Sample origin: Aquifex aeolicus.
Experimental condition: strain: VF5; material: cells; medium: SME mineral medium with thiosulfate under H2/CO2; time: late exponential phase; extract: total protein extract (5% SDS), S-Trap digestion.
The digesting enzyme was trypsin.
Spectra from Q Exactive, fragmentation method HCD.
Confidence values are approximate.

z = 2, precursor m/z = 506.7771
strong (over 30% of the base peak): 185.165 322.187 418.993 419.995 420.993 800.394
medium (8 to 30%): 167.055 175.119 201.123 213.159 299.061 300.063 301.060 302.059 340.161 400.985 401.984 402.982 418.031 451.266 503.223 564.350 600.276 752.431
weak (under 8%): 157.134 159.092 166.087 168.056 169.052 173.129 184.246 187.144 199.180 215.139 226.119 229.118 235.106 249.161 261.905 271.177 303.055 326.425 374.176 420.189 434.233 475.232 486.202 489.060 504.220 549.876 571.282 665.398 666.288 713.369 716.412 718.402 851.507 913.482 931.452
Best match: VISLYDFR - very high, 99%
Chemical formula: C48H73N11O13 | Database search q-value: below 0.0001 | Species: Aquifex aeolicus | Residues whose order the peaks leave open: Y5-D6
Explained peaks: y1 = 175.119, y2 = 322.187, y4 = 600.276, y5 = 713.369, y6 = 800.394, y7 = 913.482, b2 = 213.159, y3-NH3 = 420.189, a2 = 185.165